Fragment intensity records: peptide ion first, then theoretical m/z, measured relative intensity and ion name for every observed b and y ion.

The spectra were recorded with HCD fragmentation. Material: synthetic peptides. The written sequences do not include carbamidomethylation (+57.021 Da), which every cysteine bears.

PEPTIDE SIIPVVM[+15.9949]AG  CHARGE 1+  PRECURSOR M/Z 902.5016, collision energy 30
201.123 : 18 <b2+>
294.112 : 29 <y3+>
314.207 : 9 <b3+>
393.180 : 32 <y4+>
411.260 : 11 <b4+>
589.301 : 100 <y6+>
609.397 : 6 <b6+>
702.385 : 9 <y7+>

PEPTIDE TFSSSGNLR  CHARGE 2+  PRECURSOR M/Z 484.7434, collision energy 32
175.119 : 4 <y1+>
249.123 : 16 <b2+>
288.203 : 1 <y2+>
336.155 : 2 <b3+>
459.267 : 9 <y4+>
546.299 : 16 <y5+>
633.331 : 22 <y6+>
720.363 : 100 <y7+>
867.432 : 3 <y8+>

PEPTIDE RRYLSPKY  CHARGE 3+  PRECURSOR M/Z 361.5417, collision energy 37
157.108 : 24 <b2++>
182.081 : 53 <y1+>
238.640 : 28 <b3++>
295.182 : 38 <b4++>
310.176 : 4 <y2+>
313.210 : 7 <b2+>
338.698 : 100 <b5++>
387.224 : 9 <b6++>
407.229 : 2 <y3+>
451.272 : 19 <b7++>
476.273 : 4 <b3+>
589.357 : 10 <b4+>
773.442 : 3 <b6+>

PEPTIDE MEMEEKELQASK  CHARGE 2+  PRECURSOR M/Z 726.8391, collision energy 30
147.113 : 25 <y1+>
234.145 : 46 <y2+>
261.090 : 100 <b2+>
305.182 : 29 <y3+>
392.131 : 8 <b3+>
433.241 : 8 <y4+>
546.325 : 21 <y5+>
596.798 : 96 <y10++>
661.319 : 42 <y11++>
675.367 : 25 <y6+>
803.462 : 33 <y7+>
907.354 : 21 <b7+>
932.505 : 38 <y8+>
1061.547 : 46 <y9+>
1148.496 : 8 <b9+>
1192.588 : 50 <y10+>
1321.630 : 12 <y11+>

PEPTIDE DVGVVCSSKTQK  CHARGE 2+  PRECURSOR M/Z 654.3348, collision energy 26
147.113 : 9 <y1+>
215.103 : 20 <b2+>
272.124 : 61 <b3+>
275.171 : 4 <y2+>
371.193 : 59 <b4+>
376.219 : 11 <y3+>
419.708 : 4 <y7++>
469.242 : 25 <y8++>
470.261 : 17 <b5+>
504.314 : 4 <y4+>
518.776 : 14 <y9++>
547.287 : 100 <y10++>
591.346 : 7 <y5+>
596.821 : 28 <y11++>
630.292 : 5 <b6+>
678.378 : 23 <y6+>
717.324 : 1 <b7+>
804.356 : 2 <b8+>
838.409 : 68 <y7+>
932.451 : 3 <b9+>
937.477 : 100 <y8+>
1033.498 : 4 <b10+>
1036.546 : 4 <y9+>
1093.567 : 26 <y10+>
1161.557 : 5 <b11+>

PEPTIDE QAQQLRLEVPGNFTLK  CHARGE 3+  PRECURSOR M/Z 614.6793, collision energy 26
147.113 : 4 <y1+>
200.103 : 7 <b2+>
260.197 : 2 <y2+>
328.162 : 3 <b3+>
388.719 : 65 <y7++>
438.253 : 2 <y8++>
484.270 : 7 <b8++>
533.804 : 6 <b9++>
637.367 : 13 <y11++>
679.377 : 3 <y6+>
693.909 : 16 <y12++>
757.938 : 20 <y13++>
776.430 : 100 <y7+>
821.967 : 33 <y14++>
857.486 : 14 <y15++>
875.499 : 10 <y8+>
967.532 : 6 <b8+>
1066.600 : 6 <b9+>

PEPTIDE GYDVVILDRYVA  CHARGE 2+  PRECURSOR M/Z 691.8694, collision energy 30
189.123 : 7 <y2+>
221.092 : 21 <b2+>
336.119 : 100 <b3+>
435.187 : 41 <b4+>
508.288 : 12 <y4+>
534.256 : 20 <b5+>
623.315 : 29 <y5+>
647.340 : 10 <b6+>
736.399 : 52 <y6+>
760.424 : 11 <b7+>
849.483 : 91 <y7+>
948.551 : 72 <y8+>
1031.552 : 18 <b9+>
1047.620 : 10 <y9+>
1162.647 : 11 <y10+>
1194.615 : 23 <b10+>

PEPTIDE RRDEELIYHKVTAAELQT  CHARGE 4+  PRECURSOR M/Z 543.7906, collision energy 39
120.066 : 79 <y1+>
157.108 : 3 <b2++>
214.622 : 28 <b3++>
248.124 : 8 <y2+>
279.143 : 13 <b4++>
313.210 : 5 <b2+>
343.664 : 25 <b5++>
400.206 : 27 <b6++>
404.876 : 4 <b9+++>
428.236 : 9 <b3+>
447.574 : 45 <b10+++>
456.749 : 40 <b7++>
480.597 : 29 <b11+++>
514.279 : 17 <b12+++>
537.958 : 28 <b13+++>
538.280 : 73 <b8++>
539.294 : 7 <y14+++>
557.279 : 4 <b4+>
561.637 : 29 <b14+++>
604.651 : 21 <b15+++>
606.810 : 100 <b9++>
642.346 : 5 <b16+++>
670.857 : 41 <b10++>
686.322 : 5 <b5+>
687.375 : 4 <y12++>
720.391 : 11 <b11++>
770.915 : 9 <b12++>
799.406 : 8 <b6+>
806.434 : 13 <b13++>
841.952 : 11 <b14++>
906.474 : 14 <b15++>
912.490 : 7 <b7+>
1075.553 : 15 <b8+>
1212.612 : 7 <b9+>

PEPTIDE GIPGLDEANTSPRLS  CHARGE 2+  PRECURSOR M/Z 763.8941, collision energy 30
171.113 : 1 <b2+>
268.166 : 4 <b3+>
325.187 : 1 <b4+>
472.288 : 6 <y4+>
559.320 : 5 <y5+>
660.367 : 4 <y6+>
678.841 : 100 <y13++>
774.410 : 6 <y7+>
845.448 : 6 <y8+>
974.490 : 7 <y9+>
1089.517 : 8 <y10+>
1202.601 : 2 <y11+>
1259.623 : 5 <y12+>
1356.675 : 5 <y13+>

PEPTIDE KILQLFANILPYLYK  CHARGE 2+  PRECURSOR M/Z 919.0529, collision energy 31
147.113 : 11 <y1+>
242.186 : 6 <b2+>
310.176 : 32 <y2+>
355.270 : 9 <b3+>
423.260 : 16 <y3+>
464.784 : 2 <b8++>
483.329 : 5 <b4+>
521.326 : 7 <b9++>
577.868 : 4 <b10++>
586.324 : 6 <y4+>
596.413 : 14 <b5+>
626.395 : 7 <b11++>
683.376 : 100 <y5+>
707.926 : 3 <b12++>
743.481 : 10 <b6+>
796.460 : 25 <y6+>
798.463 : 2 <y13++>
814.519 : 8 <b7+>
909.544 : 7 <y7+>
928.561 : 11 <b8+>
1023.587 : 16 <y8+>
1041.646 : 23 <b9+>
1094.625 : 29 <y9+>
1154.730 : 44 <b10+>
1241.693 : 45 <y10+>
1354.777 : 28 <y11+>
1414.846 : 10 <b12+>
1482.836 : 15 <y12+>
1527.930 : 7 <b13+>
1595.920 : 17 <y13+>
1690.993 : 2 <b14+>
1709.004 : 4 <y14+>

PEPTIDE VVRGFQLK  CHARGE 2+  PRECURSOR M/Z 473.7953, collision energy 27
147.113 : 53 <y1+>
199.144 : 7 <b2+>
260.197 : 30 <y2+>
344.200 : 16 <b6++>
355.245 : 3 <b3+>
424.261 : 2 <y7++>
559.335 : 14 <b5+>
592.345 : 3 <y5+>
687.394 : 100 <b6+>
748.446 : 10 <y6+>
800.478 : 81 <b7+>
847.515 : 2 <y7+>

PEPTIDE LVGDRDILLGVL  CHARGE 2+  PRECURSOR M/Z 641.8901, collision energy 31
132.102 : 18 <y1+>
213.160 : 8 <b2+>
231.170 : 16 <y2+>
270.181 : 8 <b3+>
288.192 : 6 <y3+>
385.208 : 3 <b4+>
401.276 : 5 <y4+>
441.756 : 8 <b8++>
498.298 : 4 <b9++>
526.809 : 8 <b10++>
541.309 : 2 <b5+>
576.343 : 2 <b11++>
656.336 : 6 <b6+>
769.420 : 14 <b7+>
882.504 : 38 <b8+>
995.588 : 34 <b9+>
1052.610 : 100 <b10+>
1070.620 : 12 <y10+>
1151.678 : 12 <b11+>
1169.689 : 1 <y11+>

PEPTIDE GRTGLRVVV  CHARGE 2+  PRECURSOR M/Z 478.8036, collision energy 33
118.086 : 32 <y1+>
214.130 : 24 <b2+>
217.155 : 32 <y2+>
315.178 : 4 <b3+>
321.196 : 68 <b6++>
370.730 : 12 <b7++>
420.264 : 44 <b8++>
450.293 : 8 <y8++>
472.324 : 8 <y4+>
485.283 : 16 <b5+>
642.430 : 36 <y6+>
743.477 : 100 <y7+>